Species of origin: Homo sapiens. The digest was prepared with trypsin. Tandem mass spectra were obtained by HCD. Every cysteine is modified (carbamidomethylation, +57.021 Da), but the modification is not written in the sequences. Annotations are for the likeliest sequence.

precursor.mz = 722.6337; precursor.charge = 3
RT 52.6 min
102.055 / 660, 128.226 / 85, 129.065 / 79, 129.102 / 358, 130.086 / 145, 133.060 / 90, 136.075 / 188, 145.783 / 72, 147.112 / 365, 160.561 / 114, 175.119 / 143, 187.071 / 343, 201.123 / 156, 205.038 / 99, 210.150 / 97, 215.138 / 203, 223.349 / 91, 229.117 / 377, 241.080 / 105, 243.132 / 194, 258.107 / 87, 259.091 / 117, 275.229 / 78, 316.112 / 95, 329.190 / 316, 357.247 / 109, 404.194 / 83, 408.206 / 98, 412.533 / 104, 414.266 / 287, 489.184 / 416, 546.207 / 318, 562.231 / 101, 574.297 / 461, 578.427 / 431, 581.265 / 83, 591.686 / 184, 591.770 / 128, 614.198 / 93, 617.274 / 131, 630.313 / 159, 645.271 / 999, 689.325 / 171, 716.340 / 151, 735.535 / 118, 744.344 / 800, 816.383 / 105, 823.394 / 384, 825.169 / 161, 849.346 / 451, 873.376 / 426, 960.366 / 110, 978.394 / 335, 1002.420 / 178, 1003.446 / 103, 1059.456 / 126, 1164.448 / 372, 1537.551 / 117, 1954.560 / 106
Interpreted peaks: y1 147.112, y3 357.247, y4 414.266, y5 574.297, y6 689.325, y7 849.346, y8 978.394, y10 1164.448, b4 489.184, b5 546.207, b6 645.271, b7 744.344, b8 873.376, b9 1002.420, b10 1059.456, y1-H2O 129.102, y1-NH3 130.086, y8-H2O 960.366, a6 617.274, int(EG) 187.071, int(VE-CO) 201.123, int(VE) 229.117, int(EE-H2O) 241.080, int(EE) 259.091, int(EEG) 316.112, Imm-E 102.055
Possible sequences:
1. RCGN(deam)GVVEEGEECDCGPLK, probability 99%
Modified residues: deamidation on N4
Theoretical neutral mass: 2164.8824 Da
Share of listed intensity explained: 64%
Backbone bonds with an ion: 14 of 18
Protein: Disintegrin and metalloproteinase domain-containing protein 29 (ADAM29, Q9UKF5)
Position in protein: 399-417
Measured neutral mass: 2164.879 Da
Order not fixed by the main ion series: R1-N4, P17-L18